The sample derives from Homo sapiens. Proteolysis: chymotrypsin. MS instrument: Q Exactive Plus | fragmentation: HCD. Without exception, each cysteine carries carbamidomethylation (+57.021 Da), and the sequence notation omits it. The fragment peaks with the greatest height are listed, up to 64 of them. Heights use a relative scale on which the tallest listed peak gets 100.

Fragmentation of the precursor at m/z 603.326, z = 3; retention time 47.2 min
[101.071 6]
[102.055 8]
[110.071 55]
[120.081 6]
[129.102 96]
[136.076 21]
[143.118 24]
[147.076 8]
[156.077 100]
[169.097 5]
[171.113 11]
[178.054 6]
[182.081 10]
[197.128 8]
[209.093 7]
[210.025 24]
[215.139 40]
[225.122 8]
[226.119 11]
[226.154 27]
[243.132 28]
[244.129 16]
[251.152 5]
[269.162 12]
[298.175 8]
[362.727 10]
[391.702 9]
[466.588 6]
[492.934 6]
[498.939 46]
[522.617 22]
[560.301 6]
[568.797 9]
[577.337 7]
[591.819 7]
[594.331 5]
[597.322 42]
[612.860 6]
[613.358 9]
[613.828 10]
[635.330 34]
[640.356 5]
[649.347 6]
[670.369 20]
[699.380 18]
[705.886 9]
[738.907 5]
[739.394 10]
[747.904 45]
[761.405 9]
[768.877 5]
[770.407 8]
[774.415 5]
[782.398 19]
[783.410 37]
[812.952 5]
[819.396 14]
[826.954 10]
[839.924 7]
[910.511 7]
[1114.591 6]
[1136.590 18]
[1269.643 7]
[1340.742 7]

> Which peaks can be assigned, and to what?
156.08 -> y1; 110.07 -> imm(H); 498.94 -> y14+++; 747.90 -> y14++; 597.32 -> parent-H2O+++; 215.14 -> a2; 783.41 -> y15++; 635.33 -> y12++; 243.13 -> b2; 226.15 -> internal PK; 522.62 -> y15+++; 699.38 -> y13++; 269.16 -> y2; 362.73 -> y6++; 826.95 -> b16++; 739.39 -> y14-NH3++; 761.41 -> b15-H2O++; 102.06 -> a1; 770.41 -> b15++; 225.12 -> b2-H2O; 1269.64 -> y12; 910.51 -> y8; 591.82 -> y11++; 594.33 -> y5-NH3; 251.15 -> y2-H2O; 738.91 -> y14-H2O++; 774.42 -> y15-H2O++; 169.10 -> internal AP

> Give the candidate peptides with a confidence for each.
ELAPKSGNTGELRSVIH
Match confidence: 99%